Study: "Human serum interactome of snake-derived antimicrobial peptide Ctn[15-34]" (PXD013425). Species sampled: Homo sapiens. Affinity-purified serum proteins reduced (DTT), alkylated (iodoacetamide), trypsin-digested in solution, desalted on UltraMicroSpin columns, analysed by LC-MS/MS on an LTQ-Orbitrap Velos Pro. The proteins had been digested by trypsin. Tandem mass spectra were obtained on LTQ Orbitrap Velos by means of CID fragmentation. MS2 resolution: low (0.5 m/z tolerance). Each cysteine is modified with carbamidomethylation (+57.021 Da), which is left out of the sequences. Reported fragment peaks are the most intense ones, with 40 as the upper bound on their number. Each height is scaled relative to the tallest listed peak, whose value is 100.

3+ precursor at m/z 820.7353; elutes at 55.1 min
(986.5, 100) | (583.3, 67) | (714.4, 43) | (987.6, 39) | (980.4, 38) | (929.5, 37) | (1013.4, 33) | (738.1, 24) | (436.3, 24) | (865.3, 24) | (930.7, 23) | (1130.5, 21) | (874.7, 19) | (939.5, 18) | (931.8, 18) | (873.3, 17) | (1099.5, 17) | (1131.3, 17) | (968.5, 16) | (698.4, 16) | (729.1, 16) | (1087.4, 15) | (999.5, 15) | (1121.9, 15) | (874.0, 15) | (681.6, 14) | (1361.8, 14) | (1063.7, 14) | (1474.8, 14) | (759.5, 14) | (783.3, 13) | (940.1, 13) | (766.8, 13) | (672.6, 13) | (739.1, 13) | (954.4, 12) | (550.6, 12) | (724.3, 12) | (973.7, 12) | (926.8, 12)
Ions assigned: y3 +TCR = 436.3, y4 +F = 583.3, y5 +M = 714.4, y7 +QS = 929.5, y8 +G = 986.5, y9 +L = 1099.5, y9^2+ = 550.6, y16^2+ = 980.4, y18^2+ +TL = 1087.4, y19^2+ +S = 1130.5, b9 = 973.7, b12 +SDW = 1361.8, b12^2+ = 681.6, b13 +L = 1474.8, b13^2+ = 738.1, b14^2+ +G = 766.8, b16^2+ +QS = 874.0, b17^2+ +M = 939.5, b18^2+ +F = 1013.4, b19^2+ +T = 1063.7, y8-H2O = 968.5, b7-H2O = 698.4, b12-H2O^2+ = 672.6, b13-H2O^2+ = 729.1, b16-H2O^2+ = 865.3, y8 isotope = 987.6
Proposed peptide: VTSTLTIKESDWLGQSMFTCR [99%]
Mods: only the fixed ones
Formula: C106H170N28O35S2
Calculated mass: 2459.1825 Da
Precursor error: +0.6 ppm
Share of listed intensity explained: 76%
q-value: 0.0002
From protein: Immunoglobulin heavy constant mu (IGHM, P01871)
Residues: 178-198
Species: Homo sapiens
Order taken from the database: V1-T2, T4-L5, T6-E9, S10-W12, Q15-S16, C20-R21